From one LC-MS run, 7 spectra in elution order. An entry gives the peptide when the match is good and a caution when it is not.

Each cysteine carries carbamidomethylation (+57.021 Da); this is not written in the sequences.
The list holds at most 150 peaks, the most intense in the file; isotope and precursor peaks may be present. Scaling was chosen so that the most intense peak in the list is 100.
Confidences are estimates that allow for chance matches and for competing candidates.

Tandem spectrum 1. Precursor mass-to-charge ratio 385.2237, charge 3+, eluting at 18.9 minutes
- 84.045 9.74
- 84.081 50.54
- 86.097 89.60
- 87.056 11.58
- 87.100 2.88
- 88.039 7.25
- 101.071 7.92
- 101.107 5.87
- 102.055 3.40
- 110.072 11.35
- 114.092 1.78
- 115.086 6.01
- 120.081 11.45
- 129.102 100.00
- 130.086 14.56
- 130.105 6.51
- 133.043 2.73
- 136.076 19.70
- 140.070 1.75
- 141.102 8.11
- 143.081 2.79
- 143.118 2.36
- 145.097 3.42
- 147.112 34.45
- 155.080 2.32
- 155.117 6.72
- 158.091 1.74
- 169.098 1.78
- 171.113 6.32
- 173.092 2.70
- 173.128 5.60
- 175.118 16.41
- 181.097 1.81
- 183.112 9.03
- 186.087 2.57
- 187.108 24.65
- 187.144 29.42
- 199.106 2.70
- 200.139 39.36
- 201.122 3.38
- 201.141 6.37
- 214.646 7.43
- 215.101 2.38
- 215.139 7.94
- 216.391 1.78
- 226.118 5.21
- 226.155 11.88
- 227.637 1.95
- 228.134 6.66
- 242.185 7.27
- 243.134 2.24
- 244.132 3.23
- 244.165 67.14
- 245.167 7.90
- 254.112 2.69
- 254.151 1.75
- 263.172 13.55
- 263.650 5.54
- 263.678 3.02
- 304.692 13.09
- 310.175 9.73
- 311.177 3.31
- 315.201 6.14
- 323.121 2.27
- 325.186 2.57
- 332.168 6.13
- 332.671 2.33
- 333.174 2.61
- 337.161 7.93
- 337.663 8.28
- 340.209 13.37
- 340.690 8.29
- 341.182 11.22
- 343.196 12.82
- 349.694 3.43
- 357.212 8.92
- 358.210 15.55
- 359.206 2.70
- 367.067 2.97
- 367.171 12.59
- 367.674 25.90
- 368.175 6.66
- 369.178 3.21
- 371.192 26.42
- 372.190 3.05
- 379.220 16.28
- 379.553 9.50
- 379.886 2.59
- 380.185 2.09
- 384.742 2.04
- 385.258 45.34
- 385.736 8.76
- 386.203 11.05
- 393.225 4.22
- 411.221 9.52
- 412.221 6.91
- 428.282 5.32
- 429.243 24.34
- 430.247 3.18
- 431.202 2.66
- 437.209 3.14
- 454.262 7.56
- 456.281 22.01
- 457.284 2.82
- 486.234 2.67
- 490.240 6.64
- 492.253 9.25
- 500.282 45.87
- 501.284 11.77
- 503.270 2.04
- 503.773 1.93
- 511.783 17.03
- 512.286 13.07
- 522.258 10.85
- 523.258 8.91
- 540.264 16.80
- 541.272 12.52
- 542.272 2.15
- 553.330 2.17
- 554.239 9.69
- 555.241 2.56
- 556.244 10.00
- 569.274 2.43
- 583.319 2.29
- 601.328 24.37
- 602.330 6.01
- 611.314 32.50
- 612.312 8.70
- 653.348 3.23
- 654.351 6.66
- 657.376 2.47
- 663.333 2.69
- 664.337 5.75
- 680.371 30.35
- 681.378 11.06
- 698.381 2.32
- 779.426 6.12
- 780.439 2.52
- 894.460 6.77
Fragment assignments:
| m/z | ion |
|---|---|
| 84.08 | imm K-NH3 |
| 86.10 | imm L/I |
| 87.06 | imm N |
| 87.10 | imm L/I isotope |
| 88.04 | imm D |
| 101.11 | imm K |
| 129.10 | y1-H2O |
| 130.09 | y1-NH3 |
| 130.11 | y1-H2O isotope |
| 147.11 | y1 |
| 226.16 | y2-H2O |
| 242.19 | b2 |
| 244.17 | y2 |
| 245.17 | y2 isotope |
| 340.69 | y7-H2O^2+ |
| 341.18 | y3-NH3 |
| 343.20 | KDV internal |
| 349.69 | y7^2+ |
| 357.21 | b3 |
| 358.21 | y3 |
| 379.22 | p-H2O^3+ |
| 379.55 | p-H2O^3+ isotope |
| 379.89 | p-H2O^3+ 2nd isotope |
| 428.28 | a4 |
| 429.24 | y4 |
| 430.25 | y4 isotope |
| 456.28 | b4 |
| 457.28 | b4 isotope |
| 500.28 | y5 |
| 501.28 | y5 isotope |
| 511.78 | y10-H2O^2+ |
| 512.29 | y10-H2O^2+ isotope |
| 553.33 | b5 |
| 583.32 | y6-H2O |
| 601.33 | y6 |
| 602.33 | y6 isotope |
| 680.37 | y7-H2O |
| 681.38 | y7-H2O isotope |
| 698.38 | y7 |
| 779.43 | b8-NH3 |
| 894.46 | y9-H2O |
Proposed sequence: LKDVPTAANPK (confidence 99%)
Order not shown by the fragments: L1-K2

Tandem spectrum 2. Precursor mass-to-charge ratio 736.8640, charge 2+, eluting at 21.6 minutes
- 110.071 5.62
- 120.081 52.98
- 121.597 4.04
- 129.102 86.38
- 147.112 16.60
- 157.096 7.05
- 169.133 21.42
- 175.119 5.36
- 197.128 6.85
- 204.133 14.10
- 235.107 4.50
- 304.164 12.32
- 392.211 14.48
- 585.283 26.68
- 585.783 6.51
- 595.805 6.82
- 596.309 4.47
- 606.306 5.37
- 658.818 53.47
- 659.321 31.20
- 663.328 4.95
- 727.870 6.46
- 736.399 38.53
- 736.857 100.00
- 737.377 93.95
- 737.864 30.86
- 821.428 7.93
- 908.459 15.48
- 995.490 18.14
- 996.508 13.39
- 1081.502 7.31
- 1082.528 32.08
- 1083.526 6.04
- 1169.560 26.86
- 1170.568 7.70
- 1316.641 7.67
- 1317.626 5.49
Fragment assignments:
| m/z | ion |
|---|---|
| 120.08 | imm F |
| 129.10 | a2 |
| 147.11 | y1 |
| 157.10 | b2 |
| 204.13 | y2 |
| 235.11 | FS internal |
| 304.16 | b3 |
| 392.21 | y4 |
| 585.28 | y12^2+ |
| 585.78 | y12^2+ isotope |
| 606.31 | y6 |
| 658.82 | y13^2+ |
| 659.32 | y13^2+ isotope |
| 736.86 | p^2+ |
| 821.43 | y8 |
| 908.46 | y9 |
| 995.49 | y10 |
| 1081.50 | b11 |
| 1082.53 | y11 |
| 1083.53 | y11 isotope |
| 1169.56 | y12 |
| 1170.57 | y12 isotope |
| 1316.64 | y13 |
Proposed sequence: GVFSSSSSKVDSTGK (confidence 99%)
Order not shown by the fragments: G1-V2, S8-K9, V10-D11, S12-T13

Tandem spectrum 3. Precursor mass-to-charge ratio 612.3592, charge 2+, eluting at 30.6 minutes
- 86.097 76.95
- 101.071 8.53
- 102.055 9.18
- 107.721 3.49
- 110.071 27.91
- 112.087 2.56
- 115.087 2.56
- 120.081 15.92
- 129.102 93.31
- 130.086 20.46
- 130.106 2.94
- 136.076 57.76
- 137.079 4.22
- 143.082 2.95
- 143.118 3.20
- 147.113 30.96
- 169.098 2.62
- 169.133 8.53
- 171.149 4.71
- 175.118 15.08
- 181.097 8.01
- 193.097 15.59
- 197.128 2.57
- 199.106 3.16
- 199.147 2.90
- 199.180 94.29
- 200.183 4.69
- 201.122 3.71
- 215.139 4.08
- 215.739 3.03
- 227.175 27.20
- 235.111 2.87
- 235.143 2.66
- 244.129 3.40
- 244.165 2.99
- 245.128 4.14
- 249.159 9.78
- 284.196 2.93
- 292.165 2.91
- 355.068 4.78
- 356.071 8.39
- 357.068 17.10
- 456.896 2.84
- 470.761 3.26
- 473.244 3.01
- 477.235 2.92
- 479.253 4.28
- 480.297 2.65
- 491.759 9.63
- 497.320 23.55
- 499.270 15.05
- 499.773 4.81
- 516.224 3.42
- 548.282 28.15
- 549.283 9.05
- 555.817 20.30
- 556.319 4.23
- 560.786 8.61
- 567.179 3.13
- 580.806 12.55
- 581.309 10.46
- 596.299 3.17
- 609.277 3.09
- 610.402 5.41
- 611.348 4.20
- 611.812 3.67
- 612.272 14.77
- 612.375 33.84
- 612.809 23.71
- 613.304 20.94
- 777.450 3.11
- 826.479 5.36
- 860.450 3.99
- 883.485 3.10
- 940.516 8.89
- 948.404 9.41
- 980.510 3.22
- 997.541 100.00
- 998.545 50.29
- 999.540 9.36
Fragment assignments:
| m/z | ion |
|---|---|
| 86.10 | imm L/I |
| 102.06 | imm E |
| 112.09 | imm R-NH3 |
| 129.10 | y1-H2O |
| 130.09 | y1-NH3 |
| 130.11 | y1-H2O isotope |
| 147.11 | y1 |
| 199.18 | a2 |
| 200.18 | a2 isotope |
| 227.18 | b2 |
| 244.17 | y2 |
| 284.20 | b3 |
| 470.76 | y9^2+ |
| 480.30 | y4-NH3 |
| 497.32 | y4 |
| 499.27 | y10^2+ |
| 499.77 | y10^2+ isotope |
| 555.82 | y11^2+ |
| 556.32 | y11^2+ isotope |
| 596.30 | b7-H2O |
| 610.40 | y5 |
| 826.48 | y7 |
| 883.49 | y8 |
| 940.52 | y9 |
| 980.51 | y10-NH3 |
| 997.54 | y10 |
| 998.55 | y10 isotope |
| 999.54 | y10 2nd isotope |
Proposed sequence: IIGGGSEIPRPK (confidence 99%)
Order not shown by the fragments: S6-E7, P9-R10

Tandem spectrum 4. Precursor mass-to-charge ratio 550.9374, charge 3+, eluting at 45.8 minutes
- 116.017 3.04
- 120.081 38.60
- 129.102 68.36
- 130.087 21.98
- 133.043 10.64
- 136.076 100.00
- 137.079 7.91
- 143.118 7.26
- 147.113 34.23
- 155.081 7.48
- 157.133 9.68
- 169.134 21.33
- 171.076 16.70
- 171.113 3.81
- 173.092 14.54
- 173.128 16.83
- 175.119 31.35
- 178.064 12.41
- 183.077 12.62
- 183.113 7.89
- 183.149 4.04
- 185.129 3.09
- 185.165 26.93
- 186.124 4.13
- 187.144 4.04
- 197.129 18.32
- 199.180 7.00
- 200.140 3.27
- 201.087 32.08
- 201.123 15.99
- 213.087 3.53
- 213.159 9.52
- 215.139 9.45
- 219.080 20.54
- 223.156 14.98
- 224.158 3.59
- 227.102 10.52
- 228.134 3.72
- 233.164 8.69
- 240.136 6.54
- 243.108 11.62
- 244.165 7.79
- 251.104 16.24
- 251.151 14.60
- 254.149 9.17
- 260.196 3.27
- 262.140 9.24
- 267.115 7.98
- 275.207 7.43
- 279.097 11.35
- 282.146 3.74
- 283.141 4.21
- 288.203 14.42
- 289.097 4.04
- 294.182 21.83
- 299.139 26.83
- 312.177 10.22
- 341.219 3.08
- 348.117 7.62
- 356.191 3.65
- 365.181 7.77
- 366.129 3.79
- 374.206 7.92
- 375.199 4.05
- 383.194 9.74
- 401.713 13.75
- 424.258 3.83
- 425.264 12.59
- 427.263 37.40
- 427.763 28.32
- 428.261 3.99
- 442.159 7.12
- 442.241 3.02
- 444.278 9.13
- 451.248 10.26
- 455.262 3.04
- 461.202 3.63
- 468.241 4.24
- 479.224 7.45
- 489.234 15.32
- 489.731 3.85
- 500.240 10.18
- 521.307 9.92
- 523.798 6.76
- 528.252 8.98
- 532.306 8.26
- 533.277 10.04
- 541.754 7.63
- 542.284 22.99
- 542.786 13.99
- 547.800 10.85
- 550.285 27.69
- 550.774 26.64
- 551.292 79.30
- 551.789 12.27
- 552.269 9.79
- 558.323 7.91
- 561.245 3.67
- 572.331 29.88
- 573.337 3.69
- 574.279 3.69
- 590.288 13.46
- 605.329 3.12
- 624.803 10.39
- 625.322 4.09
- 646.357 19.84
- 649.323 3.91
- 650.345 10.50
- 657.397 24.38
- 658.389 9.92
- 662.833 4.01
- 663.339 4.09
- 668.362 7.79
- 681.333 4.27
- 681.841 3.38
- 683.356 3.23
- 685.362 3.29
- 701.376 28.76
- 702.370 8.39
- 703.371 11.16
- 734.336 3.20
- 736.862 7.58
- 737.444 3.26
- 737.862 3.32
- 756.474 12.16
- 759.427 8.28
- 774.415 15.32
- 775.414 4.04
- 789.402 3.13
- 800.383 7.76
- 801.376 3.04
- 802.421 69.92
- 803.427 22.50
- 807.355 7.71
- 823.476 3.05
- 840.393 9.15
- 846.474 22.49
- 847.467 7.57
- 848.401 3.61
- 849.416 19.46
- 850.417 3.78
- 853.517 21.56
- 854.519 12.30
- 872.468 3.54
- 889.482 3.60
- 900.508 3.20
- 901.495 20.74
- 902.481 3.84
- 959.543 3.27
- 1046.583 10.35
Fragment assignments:
| m/z | ion |
|---|---|
| 129.10 | y1-H2O |
| 130.09 | y1-NH3 |
| 136.08 | imm Y |
| 137.08 | imm Y isotope |
| 147.11 | y1 |
| 275.21 | y2 |
| 299.14 | a2 |
| 442.16 | b3 |
| 523.80 | y10^2+ |
| 532.31 | y5 |
| 605.33 | y11^2+ |
| 646.36 | y6 |
| 662.83 | y12^2+ |
| 663.34 | y12^2+ isotope |
| 759.43 | y7 |
| 846.47 | y8 |
| 959.54 | y9 |
| 1046.58 | y10 |
Proposed sequence: YYDYSLSINGAEKK (confidence 99%)
Order not shown by the fragments: G10-E12
Likely interfering peptide: EAVTEFLHR, 2+, precursor 551.29. Ions: y1 175.12, b2 201.09, y2 312.18, y3 425.26, y4 572.33, y5 701.38, y6 802.42

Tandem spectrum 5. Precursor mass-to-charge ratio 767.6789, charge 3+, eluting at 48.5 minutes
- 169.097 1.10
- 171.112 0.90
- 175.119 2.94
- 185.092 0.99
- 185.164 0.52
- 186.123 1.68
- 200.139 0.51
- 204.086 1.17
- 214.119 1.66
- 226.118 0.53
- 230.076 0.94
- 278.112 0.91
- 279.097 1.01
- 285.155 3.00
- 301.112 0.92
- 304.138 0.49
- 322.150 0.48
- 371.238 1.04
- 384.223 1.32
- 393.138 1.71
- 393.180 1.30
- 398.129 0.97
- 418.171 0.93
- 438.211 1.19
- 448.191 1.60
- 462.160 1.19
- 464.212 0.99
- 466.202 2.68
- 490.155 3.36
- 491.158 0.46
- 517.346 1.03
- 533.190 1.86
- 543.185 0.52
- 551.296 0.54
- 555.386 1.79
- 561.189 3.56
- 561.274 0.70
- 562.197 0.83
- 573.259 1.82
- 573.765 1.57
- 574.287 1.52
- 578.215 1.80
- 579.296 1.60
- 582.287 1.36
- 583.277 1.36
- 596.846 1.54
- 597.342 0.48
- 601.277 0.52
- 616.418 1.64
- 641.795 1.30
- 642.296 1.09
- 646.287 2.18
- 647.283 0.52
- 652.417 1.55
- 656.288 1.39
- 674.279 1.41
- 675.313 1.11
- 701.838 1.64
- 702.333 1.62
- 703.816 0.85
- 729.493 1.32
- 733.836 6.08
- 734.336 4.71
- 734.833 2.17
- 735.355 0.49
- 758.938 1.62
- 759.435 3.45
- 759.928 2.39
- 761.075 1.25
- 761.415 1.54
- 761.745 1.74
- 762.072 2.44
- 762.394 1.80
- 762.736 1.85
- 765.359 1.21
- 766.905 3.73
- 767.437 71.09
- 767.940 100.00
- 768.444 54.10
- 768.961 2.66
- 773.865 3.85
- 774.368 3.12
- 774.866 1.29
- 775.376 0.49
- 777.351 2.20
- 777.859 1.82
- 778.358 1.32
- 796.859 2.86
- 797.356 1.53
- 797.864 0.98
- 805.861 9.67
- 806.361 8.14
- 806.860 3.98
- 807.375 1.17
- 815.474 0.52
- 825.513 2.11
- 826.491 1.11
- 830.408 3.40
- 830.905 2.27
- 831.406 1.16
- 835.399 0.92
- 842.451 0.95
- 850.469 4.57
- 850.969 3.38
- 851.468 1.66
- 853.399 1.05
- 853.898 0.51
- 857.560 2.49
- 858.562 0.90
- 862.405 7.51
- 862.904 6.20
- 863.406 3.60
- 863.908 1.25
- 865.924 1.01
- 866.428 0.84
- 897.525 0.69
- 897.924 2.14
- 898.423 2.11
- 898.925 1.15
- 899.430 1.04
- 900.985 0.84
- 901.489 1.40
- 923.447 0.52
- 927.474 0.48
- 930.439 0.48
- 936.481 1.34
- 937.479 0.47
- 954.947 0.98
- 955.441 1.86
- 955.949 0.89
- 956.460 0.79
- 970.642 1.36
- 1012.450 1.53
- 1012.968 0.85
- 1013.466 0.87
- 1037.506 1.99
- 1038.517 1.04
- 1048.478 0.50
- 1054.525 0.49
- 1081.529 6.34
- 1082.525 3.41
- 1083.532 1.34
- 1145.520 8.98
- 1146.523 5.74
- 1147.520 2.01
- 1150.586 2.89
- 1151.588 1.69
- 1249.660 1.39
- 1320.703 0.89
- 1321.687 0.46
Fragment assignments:
| m/z | ion |
|---|---|
| 175.12 | y1 |
| 186.12 | y3^2+ |
| 278.11 | b3 |
| 301.11 | DNA internal |
| 304.14 | PSH-H2O internal |
| 322.15 | PSH internal |
| 371.24 | y3 |
| 393.14 | b4 |
| 490.16 | b5-NH3 |
| 491.16 | b5-NH3 isotope |
| 561.19 | b6-NH3 |
| 562.20 | b6-NH3 isotope |
| 573.26 | y11^2+ |
| 573.77 | y11^2+ isotope |
| 578.22 | b6 |
| 641.80 | y12^2+ |
| 642.30 | y12^2+ isotope |
| 647.28 | b14-NH3^2+ |
| 674.28 | b7-NH3 |
| 701.84 | y14-CH4SO^2+ |
| 733.84 | y14^2+ |
| 734.34 | y14^2+ isotope |
| 734.83 | y14^2+ 2nd isotope |
| 773.87 | y16-CH4SO^2+ |
| 774.37 | y16-CH4SO^2+ isotope |
| 774.87 | y16-CH4SO^2+ 2nd isotope |
| 777.35 | y15^2+ |
| 777.86 | y15^2+ isotope |
| 778.36 | y15^2+ 2nd isotope |
| 796.86 | y16-H2O^2+ |
| 797.36 | y16-H2O^2+ isotope |
| 797.86 | y16-H2O^2+ 2nd isotope |
| 805.86 | y16^2+ |
| 806.36 | y16^2+ isotope |
| 806.86 | y16^2+ 2nd isotope |
| 830.41 | y17-CH4SO^2+ |
| 830.91 | y17-CH4SO^2+ isotope |
| 831.41 | y17-CH4SO^2+ 2nd isotope |
| 853.40 | y17-H2O^2+ |
| 853.90 | y17-H2O^2+ isotope |
| 862.41 | y17^2+ |
| 862.90 | y17^2+ isotope |
| 863.41 | y17^2+ 2nd isotope |
| 863.91 | y17^2+ 3rd isotope |
| 865.92 | y18-CH4SO^2+ |
| 866.43 | y18-CH4SO^2+ isotope |
| 897.92 | y18^2+ |
| 898.42 | y18^2+ isotope |
| 898.93 | y18^2+ 2nd isotope |
| 899.43 | y18^2+ 3rd isotope |
| 954.95 | y19^2+ |
| 955.44 | y19^2+ isotope |
| 955.95 | y19^2+ 2nd isotope |
| 1012.45 | y20^2+ |
| 1048.48 | y10 |
| 1081.53 | y11-CH4SO |
| 1082.53 | y11-CH4SO isotope |
| 1083.53 | y11-CH4SO 2nd isotope |
| 1145.52 | y11 |
| 1146.52 | y11 isotope |
| 1147.52 | y11 2nd isotope |
Proposed sequence: GGYDNALGSPSHPGMM[Oxidation]GGPMPVR (confidence 45%) or GGYDNALGSPSHPGM[Oxidation]MGGPMPVR (confidence 35%) or GGYDNALGSPSHPGMMGGPM[Oxidation]PVR (confidence 20%)

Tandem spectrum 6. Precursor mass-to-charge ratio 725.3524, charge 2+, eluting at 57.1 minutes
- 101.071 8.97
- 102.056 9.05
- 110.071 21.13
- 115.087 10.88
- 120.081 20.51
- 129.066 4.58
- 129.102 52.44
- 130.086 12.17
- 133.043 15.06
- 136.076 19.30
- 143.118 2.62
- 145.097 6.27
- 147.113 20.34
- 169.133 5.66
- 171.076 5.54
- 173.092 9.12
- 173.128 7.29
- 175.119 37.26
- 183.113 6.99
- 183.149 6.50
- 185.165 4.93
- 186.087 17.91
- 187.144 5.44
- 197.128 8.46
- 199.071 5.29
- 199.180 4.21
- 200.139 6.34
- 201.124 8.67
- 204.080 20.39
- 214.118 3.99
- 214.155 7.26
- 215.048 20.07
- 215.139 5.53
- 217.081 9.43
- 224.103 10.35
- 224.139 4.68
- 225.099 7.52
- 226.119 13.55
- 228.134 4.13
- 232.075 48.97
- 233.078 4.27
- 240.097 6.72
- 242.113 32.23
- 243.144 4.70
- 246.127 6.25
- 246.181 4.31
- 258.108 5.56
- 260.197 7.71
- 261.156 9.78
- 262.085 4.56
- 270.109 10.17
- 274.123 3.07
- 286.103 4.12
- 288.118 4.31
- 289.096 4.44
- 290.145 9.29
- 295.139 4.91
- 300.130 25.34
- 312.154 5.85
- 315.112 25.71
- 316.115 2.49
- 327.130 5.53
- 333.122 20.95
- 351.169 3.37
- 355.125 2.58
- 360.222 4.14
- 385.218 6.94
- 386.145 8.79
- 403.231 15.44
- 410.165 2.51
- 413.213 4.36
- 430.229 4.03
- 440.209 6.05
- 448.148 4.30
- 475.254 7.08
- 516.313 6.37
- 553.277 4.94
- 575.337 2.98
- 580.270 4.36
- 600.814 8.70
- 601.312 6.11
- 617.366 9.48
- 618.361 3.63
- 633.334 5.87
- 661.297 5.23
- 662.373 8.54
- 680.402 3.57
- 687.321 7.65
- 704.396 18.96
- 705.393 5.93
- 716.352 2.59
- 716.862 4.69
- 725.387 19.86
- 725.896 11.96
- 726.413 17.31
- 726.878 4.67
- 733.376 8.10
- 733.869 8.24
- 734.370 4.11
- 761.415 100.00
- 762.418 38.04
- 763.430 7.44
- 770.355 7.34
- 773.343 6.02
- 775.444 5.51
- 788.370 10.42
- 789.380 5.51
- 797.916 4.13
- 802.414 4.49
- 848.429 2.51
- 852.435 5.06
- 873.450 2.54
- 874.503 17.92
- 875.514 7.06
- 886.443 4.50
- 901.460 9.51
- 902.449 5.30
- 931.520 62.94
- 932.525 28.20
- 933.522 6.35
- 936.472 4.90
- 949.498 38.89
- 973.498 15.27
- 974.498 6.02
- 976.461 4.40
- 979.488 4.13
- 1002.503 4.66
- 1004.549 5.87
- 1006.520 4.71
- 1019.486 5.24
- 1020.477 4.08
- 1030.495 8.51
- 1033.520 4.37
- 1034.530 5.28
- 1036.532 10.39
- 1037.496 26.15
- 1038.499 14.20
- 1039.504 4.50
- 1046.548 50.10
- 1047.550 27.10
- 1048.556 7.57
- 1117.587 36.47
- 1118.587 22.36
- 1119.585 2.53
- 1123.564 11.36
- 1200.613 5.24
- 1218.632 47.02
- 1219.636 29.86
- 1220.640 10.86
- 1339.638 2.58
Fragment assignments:
| m/z | ion |
|---|---|
| 133.04 | imm C(cam) |
| 145.10 | TA-CO internal |
| 173.09 | TA internal |
| 175.12 | y1 |
| 187.14 | TI-CO internal |
| 197.13 | TI-H2O internal |
| 204.08 | a2 |
| 215.14 | TI internal |
| 228.13 | GLG internal |
| 232.08 | b2 |
| 233.08 | b2 isotope |
| 262.09 | CT internal |
| 270.11 | TAD-H2O internal |
| 288.12 | TAD internal |
| 290.15 | y2 |
| 315.11 | b3-H2O |
| 316.12 | b3-H2O isotope |
| 333.12 | b3 |
| 385.22 | y3-H2O |
| 386.15 | b4-H2O |
| 403.23 | y3 |
| 448.15 | CTAD internal |
| 516.31 | y4 |
| 600.81 | y12-H2O^2+ |
| 601.31 | y12-H2O^2+ isotope |
| 617.37 | y5 |
| 704.40 | y6 |
| 705.39 | y6 isotope |
| 716.35 | p-H2O^2+ |
| 761.42 | y7 |
| 762.42 | y7 isotope |
| 874.50 | y8 |
| 875.51 | y8 isotope |
| 931.52 | y9 |
| 932.53 | y9 isotope |
| 933.52 | y9 2nd isotope |
| 1046.55 | y10 |
| 1047.55 | y10 isotope |
| 1048.56 | y10 2nd isotope |
| 1117.59 | y11 |
| 1118.59 | y11 isotope |
| 1119.59 | y11 2nd isotope |
| 1200.61 | y12-H2O |
| 1218.63 | y12 |
| 1219.64 | y12 isotope |
| 1220.64 | y12 2nd isotope |
Proposed sequence: ACTADGLGSTILDR (confidence 99%)
Order not shown by the fragments: A1-C2

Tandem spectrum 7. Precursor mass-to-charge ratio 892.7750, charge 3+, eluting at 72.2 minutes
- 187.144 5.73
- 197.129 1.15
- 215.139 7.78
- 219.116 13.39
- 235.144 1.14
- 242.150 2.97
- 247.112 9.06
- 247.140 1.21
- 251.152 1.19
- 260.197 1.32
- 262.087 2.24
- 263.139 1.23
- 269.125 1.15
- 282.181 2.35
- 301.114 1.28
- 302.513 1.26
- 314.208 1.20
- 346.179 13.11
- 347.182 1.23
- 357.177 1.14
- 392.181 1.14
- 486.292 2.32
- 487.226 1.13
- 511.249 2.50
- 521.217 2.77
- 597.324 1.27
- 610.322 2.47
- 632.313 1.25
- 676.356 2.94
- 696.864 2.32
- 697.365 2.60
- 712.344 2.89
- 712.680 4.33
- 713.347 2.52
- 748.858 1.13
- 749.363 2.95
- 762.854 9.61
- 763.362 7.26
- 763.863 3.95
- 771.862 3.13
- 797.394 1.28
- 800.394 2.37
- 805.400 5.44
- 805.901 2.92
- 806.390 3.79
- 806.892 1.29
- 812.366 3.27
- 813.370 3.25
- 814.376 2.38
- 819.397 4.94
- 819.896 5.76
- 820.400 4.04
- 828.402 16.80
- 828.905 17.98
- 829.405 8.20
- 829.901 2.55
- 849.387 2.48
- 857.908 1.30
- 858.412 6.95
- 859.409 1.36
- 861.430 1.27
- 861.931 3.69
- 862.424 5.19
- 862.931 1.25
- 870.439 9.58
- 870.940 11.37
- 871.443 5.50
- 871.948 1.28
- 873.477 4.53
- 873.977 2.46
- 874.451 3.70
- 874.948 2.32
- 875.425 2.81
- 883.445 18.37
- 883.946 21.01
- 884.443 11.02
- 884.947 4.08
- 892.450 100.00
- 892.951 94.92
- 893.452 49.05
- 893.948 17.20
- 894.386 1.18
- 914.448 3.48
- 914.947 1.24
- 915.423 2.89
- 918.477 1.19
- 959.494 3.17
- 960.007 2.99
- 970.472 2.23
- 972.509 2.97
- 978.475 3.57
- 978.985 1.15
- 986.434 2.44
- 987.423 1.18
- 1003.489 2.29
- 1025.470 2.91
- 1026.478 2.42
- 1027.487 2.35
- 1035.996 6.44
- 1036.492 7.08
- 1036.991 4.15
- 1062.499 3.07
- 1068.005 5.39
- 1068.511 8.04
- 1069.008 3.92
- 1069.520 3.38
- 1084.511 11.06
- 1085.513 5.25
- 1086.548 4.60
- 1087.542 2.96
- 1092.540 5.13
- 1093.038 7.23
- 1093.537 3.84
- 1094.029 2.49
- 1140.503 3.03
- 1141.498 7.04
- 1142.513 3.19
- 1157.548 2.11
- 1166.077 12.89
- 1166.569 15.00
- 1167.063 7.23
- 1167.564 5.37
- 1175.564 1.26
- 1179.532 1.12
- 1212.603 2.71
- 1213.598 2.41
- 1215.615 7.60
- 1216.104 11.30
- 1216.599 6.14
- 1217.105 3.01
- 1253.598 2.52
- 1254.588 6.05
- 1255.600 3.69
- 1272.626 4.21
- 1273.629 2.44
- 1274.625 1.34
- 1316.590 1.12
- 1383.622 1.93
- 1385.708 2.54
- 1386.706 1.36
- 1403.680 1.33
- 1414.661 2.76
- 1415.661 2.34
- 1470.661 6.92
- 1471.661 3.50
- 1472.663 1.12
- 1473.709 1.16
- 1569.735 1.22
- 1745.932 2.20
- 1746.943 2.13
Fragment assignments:
| m/z | ion |
|---|---|
| 219.12 | a2 |
| 247.11 | b2 |
| 282.18 | b3-CH4SO |
| 346.18 | b3 |
| 347.18 | b3 isotope |
| 357.18 | LDQ internal |
| 632.31 | y5 |
| 748.86 | y13-NH3^2+ |
| 849.39 | y15-NH3^2+ |
| 857.91 | y15^2+ |
| 858.41 | y7 |
| 859.41 | y7 isotope |
| 871.44 | p-CH4SO^3+ |
| 914.45 | y16^2+ |
| 914.95 | y16^2+ isotope |
| 978.48 | y17^2+ |
| 978.99 | y17^2+ isotope |
| 1036.00 | y18^2+ |
| 1036.49 | y18^2+ isotope |
| 1036.99 | y18^2+ 2nd isotope |
| 1084.51 | y9 |
| 1085.51 | y9 isotope |
| 1092.54 | y19^2+ |
| 1093.04 | y19^2+ isotope |
| 1093.54 | y19^2+ 2nd isotope |
| 1094.03 | y19^2+ 3rd isotope |
| 1157.55 | y20-NH3^2+ |
| 1166.08 | y20^2+ |
| 1166.57 | y20^2+ isotope |
| 1167.06 | y20^2+ 2nd isotope |
| 1167.56 | y20^2+ 3rd isotope |
| 1212.60 | y10 |
| 1213.60 | y10 isotope |
| 1215.62 | y21^2+ |
| 1414.66 | y12 |
| 1415.66 | y12 isotope |
Proposed sequence: M[Oxidation]VVFLDQLSNVSDKPEPECISPR (confidence 99%)
Order not shown by the fragments: M1-V2, S9-V11, S12-D13, P15-E16, P17-E18, C19-R23

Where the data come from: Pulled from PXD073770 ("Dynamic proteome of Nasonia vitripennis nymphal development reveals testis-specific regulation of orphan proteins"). The sample originates from Nasonia vitripennis. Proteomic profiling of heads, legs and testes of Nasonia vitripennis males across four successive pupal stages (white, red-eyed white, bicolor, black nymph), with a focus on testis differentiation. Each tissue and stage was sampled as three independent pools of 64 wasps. The peptides come from proteins digested with trypsin. MS instrument: Q Exactive HF.